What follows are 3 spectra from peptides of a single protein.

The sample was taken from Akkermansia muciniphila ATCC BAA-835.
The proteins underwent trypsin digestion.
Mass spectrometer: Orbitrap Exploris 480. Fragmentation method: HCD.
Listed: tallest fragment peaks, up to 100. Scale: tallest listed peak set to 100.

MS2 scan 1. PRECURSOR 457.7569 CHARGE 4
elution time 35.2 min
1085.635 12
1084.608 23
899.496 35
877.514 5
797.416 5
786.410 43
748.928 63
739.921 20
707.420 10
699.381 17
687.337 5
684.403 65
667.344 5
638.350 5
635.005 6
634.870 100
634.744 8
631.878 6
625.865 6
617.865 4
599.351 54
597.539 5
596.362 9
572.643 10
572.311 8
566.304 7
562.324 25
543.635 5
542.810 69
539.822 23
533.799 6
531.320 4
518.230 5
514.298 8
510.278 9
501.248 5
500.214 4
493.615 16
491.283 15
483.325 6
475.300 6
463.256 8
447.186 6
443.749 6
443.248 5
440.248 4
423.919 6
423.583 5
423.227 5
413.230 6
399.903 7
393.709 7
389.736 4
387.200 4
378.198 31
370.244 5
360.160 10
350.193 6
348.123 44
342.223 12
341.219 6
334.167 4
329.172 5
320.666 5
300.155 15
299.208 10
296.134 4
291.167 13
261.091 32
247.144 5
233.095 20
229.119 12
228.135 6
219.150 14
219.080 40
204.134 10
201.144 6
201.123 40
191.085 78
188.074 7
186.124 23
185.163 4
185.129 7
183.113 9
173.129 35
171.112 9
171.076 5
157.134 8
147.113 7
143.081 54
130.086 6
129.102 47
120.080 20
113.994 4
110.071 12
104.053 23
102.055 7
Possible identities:
  ISMEVALGKISHAISSGK 99%
Marked peaks: 147.113: y1 +K | 204.134: y2 +G | 291.167: y3 +S | 378.198: y4 +S | 491.283: y5 +I | 562.324: y6 +A | 699.381: y7 +H | 350.193: y7++ | 786.410: y8 +S | 393.709: y8++ | 899.496: y9 +I | 514.298: y10++ +K | 1084.608: y11 +G | 542.810: y11++ | 599.351: y12++ +L | 399.903: y12+++ | 634.870: y13++ +A | 423.583: y13+++ | 684.403: y14++ +V | 748.928: y15++ +E | 572.311: y17+++ +SM | 201.123: b2 +IS | 129.102: y1-H2O | 130.086: y1-NH3 | 186.124: y2-H2O | 533.799: y11-H2O++ | 625.865: y13-H2O++ | 739.921: y15-H2O++ | 183.113: b2-H2O | 173.129: a2 | 157.134: int AL-CO | 171.112: int VA | 185.129: int AL | 191.085: int SM-CO | 219.080: int SM | 229.119: int EV | 233.095: int ME-CO | 261.091: int ME | 296.134: int SHA | 299.208: int LGK | 300.155: int EVA | 341.219: int VALG | 348.123: int SME | 360.160: int MEV | 370.244: int ALGK | 102.055: immonium E | 104.053: immonium M | 110.071: immonium H | 423.919: y13+++ isotope | 572.643: y17+++ isotope

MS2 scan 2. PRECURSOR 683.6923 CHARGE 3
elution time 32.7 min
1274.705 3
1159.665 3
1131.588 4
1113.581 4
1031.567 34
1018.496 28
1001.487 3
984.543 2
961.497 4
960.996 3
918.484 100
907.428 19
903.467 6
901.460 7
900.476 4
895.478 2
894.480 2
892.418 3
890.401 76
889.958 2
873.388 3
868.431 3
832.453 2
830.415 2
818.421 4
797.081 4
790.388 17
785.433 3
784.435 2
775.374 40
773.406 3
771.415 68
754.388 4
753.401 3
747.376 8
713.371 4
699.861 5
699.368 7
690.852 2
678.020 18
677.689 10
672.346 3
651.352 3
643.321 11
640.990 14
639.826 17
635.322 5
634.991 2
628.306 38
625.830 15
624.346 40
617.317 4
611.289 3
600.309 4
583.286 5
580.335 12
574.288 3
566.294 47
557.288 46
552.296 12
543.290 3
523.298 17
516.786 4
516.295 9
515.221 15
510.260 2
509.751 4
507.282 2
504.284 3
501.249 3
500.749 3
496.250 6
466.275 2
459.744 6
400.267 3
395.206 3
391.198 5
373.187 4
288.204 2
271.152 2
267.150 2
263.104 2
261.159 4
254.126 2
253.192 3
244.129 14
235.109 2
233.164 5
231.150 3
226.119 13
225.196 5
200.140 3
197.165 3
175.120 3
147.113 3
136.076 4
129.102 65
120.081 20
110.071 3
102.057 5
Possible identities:
  NRDEIFDKLFFTGYRK 99%
Marked peaks: 147.113: y1 +K | 466.275: y3 +YR | 523.298: y4 +G | 624.346: y5 +T | 771.415: y6 +F | 918.484: y7 +F | 459.744: y7++ | 1031.567: y8 +L | 1159.665: y9 +K | 580.335: y9++ | 832.453: y13++ | 889.958: y14++ +D | 271.152: b2 +NR | 515.221: b4 +DE | 628.306: b5 +I | 775.374: b6 +F | 890.401: b7 +D | 1018.496: b8 +K | 509.751: b8++ | 1131.588: b9 +L | 566.294: b9++ | 639.826: b10++ +F | 129.102: y1-H2O | 753.401: y6-H2O | 754.388: y6-NH3 | 900.476: y7-H2O | 901.460: y7-NH3 | 507.282: y8-H2O++ | 254.126: b2-NH3 | 500.749: b8-H2O++ | 557.288: b9-H2O++ | 600.309: a5 | 747.376: a6 | 677.689: precursor-H2O+++ | 678.020: precursor-NH3+++ | 233.164: int IF-CO | 235.109: int FD-CO | 244.129: int DK | 261.159: int IF | 263.104: int FD | 391.198: int FDK | 504.284: int IFDK | 102.057: immonium E | 120.081: immonium F | 136.076: immonium Y | 501.249: b8-H2O++ isotope

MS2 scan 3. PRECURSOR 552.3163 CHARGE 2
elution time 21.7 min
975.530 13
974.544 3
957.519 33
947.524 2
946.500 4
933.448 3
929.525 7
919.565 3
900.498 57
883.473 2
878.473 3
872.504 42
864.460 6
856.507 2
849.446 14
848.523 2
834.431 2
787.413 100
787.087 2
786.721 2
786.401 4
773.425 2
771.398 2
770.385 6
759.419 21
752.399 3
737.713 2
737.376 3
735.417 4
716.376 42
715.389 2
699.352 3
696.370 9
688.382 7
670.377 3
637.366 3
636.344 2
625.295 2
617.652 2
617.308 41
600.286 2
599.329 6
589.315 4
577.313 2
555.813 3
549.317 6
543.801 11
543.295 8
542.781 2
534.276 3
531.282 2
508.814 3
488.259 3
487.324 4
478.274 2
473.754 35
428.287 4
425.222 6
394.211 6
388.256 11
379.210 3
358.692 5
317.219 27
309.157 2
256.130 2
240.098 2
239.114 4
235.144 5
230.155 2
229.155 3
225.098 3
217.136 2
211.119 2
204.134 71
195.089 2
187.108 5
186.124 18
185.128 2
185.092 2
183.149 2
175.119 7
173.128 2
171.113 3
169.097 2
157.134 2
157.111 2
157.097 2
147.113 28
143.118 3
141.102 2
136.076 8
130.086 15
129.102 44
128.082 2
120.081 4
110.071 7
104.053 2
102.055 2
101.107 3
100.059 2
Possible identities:
  RISMEVALGK 99%
Marked peaks: 147.113: y1 +K | 204.134: y2 +G | 317.219: y3 +L | 388.256: y4 +A | 487.324: y5 +V | 834.431: y8 +SME | 947.524: y9 +I | 617.308: b5 | 309.157: b5++ | 716.376: b6 +V | 358.692: b6++ | 787.413: b7 +A | 394.211: b7++ | 900.498: b8 +L | 957.519: b9 +G | 129.102: y1-H2O | 130.086: y1-NH3 | 186.124: y2-H2O | 187.108: y2-NH3 | 600.286: b5-NH3 | 699.352: b6-NH3 | 770.385: b7-NH3 | 883.473: b8-NH3 | 589.315: a5 | 688.382: a6 | 759.419: a7 | 872.504: a8 | 929.525: a9 | 543.801: precursor-NH3++ | 143.118: int VA-CO | 157.134: int AL-CO | 171.113: int VA | 185.128: int AL | 101.107: immonium K | 102.055: immonium E | 104.053: immonium M

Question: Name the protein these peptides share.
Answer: Uncharacterized protein (Amuc_1910, B2UNK8).

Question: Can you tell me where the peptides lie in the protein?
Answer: NRDEIFDKLFFTGYRK (231-246), RISMEVALGK (260-269), ISMEVALGKISHAISSGK (261-278).

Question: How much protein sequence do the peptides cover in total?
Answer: Residue count: 35 covered of 426 total (8%).